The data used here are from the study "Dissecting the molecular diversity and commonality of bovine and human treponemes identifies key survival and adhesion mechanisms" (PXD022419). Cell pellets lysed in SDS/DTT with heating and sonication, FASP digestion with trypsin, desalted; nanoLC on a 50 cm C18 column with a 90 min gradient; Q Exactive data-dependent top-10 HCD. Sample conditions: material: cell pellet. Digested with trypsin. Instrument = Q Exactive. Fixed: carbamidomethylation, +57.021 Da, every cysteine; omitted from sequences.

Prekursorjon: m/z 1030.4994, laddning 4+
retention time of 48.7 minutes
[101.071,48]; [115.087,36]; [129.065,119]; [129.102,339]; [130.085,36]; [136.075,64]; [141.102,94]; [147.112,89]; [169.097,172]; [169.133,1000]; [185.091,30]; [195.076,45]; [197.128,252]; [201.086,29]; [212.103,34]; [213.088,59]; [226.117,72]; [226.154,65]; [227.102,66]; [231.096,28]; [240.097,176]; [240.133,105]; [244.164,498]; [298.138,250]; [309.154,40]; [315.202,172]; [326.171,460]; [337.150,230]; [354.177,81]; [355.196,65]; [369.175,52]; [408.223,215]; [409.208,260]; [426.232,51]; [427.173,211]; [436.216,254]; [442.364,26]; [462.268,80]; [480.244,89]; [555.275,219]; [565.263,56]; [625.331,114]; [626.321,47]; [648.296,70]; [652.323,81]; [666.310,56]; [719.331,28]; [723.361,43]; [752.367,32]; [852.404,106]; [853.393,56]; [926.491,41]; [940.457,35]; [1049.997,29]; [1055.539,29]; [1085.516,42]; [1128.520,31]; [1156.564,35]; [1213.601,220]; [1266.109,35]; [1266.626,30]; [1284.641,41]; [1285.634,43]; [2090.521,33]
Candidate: (pyro)-QQPVETAPAEEKPAEPEKAPEPQQQNAGTETTVYFAPK, probability 0.90
Modified residues: cyclisation to pyroglutamate on the N-terminus; Elemental formula: C181H276N46O64; Calculated monoisotopic mass: 4117.9756 Da; Explained intensity: 60%; Backbone bonds with an ion: 16 of 37; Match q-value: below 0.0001; Protein: OmpA-like domain-containing protein (HMPREF9195_00102, A0AA87TFZ3); Protein positions: 35-72; Order taken from the database: Q1-Q2, A7-E15, P16-E21, P22-N26, G28-T29, T31-V33
Fragment ions:
[101.071,48] <immonium Q>; [115.087,36] <none>; [129.065,119] <none>; [129.102,339] <y1-H2O+>; [130.085,36] <y1-NH3+>; [136.075,64] <immonium Y>; [141.102,94] <none>; [147.112,89] <y1+>; [169.097,172] <none>; [169.133,1000] <none>; [185.091,30] <none>; [195.076,45] <none>; [197.128,252] <none>; [201.086,29] <none>; [212.103,34] <a2+>; [213.088,59] <none>; [226.117,72] <none>; [226.154,65] <y2-H2O+>; [227.102,66] <none>; [231.096,28] <none>; [240.097,176] <b2+>; [240.133,105] <int. APA>; [244.164,498] <y2+>; [298.138,250] <int. PAE>; [309.154,40] <a3+>; [315.202,172] <y3+>; [326.171,460] <int. PVE>; [337.150,230] <b3+>; [354.177,81] <int. PQQ>; [355.196,65] <int. EKP>; [369.175,52] <int. APAE>; [408.223,215] <a4+>; [409.208,260] <none>; [426.232,51] <int. EKPA>; [427.173,211] <none>; [436.216,254] <b4+>; [442.364,26] <none>; [462.268,80] <y4+>; [480.244,89] <none>; [555.275,219] <int. PAEEK>; [565.263,56] <b5+>; [625.331,114] <y5+>; [626.321,47] <none>; [648.296,70] <b6-H2O+>; [652.323,81] <int. PAEEKP>; [666.310,56] <b6+>; [719.331,28] <b7-H2O+>; [723.361,43] <none>; [752.367,32] <none>; [852.404,106] <none>; [853.393,56] <none>; [926.491,41] <y8+>; [940.457,35] <y17++>; [1049.997,29] <none>; [1055.539,29] <y9+>; [1085.516,42] <none>; [1128.520,31] <none>; [1156.564,35] <none>; [1213.601,220] <y11+>; [1266.109,35] <y23++>; [1266.626,30] <y12-H2O+>; [1284.641,41] <y12+>; [1285.634,43] <y12+ 13C>; [2090.521,33] <none>